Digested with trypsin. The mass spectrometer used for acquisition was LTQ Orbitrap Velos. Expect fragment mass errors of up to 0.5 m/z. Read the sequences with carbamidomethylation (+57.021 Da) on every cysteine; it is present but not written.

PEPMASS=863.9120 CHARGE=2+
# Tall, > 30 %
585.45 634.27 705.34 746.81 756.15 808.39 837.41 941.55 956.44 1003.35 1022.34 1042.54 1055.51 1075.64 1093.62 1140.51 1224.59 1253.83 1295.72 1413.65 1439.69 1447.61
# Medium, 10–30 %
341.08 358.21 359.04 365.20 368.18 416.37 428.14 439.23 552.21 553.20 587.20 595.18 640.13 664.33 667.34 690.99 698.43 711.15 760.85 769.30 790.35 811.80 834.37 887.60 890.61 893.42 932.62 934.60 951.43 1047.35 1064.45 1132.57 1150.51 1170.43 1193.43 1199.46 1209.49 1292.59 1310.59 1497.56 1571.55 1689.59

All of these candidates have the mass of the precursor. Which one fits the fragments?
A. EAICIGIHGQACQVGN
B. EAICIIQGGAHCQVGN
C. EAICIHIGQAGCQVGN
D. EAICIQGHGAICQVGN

C - EAICIHIGQAGCQVGN. Match counts for b and y ions: 8 for A, 7 for B, 14 for C and 7 for D.

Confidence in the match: 99%
Fragment matches: b5 at 587.20, y6 at 634.27, y7 at 705.34, b7 at 837.41, y9 at 890.61, y10 at 1003.35, b9 at 1022.34, b10 at 1093.62, b11-H2O at 1132.57, y11 at 1140.51, b11 at 1150.51, y12 at 1253.83, b12-H2O at 1292.59, b12 at 1310.59, y13 at 1413.65